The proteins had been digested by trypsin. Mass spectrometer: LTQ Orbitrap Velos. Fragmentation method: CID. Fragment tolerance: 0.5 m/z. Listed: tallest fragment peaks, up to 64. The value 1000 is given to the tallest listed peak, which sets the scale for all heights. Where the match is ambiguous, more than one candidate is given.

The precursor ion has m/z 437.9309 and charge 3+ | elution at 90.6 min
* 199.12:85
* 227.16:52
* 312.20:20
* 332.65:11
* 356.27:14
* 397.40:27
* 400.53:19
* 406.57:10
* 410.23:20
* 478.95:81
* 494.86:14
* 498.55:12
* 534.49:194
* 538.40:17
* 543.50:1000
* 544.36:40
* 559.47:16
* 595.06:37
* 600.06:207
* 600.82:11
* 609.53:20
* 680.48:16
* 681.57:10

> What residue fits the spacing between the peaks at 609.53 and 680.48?
Subtraction gives 70.95, which matches the residue mass of alanine (A) (71.04).

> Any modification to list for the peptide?
Negative.

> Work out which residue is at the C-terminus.
That is arginine (R).

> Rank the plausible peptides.
IIEYLAALIHR
Estimated probability: 99%

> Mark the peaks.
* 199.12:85 a2
* 227.16:52 b2
* 312.20:20 unknown
* 332.65:11 unknown
* 356.27:14 unknown
* 397.40:27 y7++
* 400.53:19 unknown
* 406.57:10 unknown
* 410.23:20 unknown
* 478.95:81 y8++
* 494.86:14 unknown
* 498.55:12 unknown
* 534.49:194 y9-H2O++
* 538.40:17 unknown
* 543.50:1000 y9++
* 544.36:40 unknown
* 559.47:16 unknown
* 595.06:37 unknown
* 600.06:207 y10++
* 600.82:11 unknown
* 609.53:20 y5
* 680.48:16 y6
* 681.57:10 unknown

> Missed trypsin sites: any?
The peptide contains none.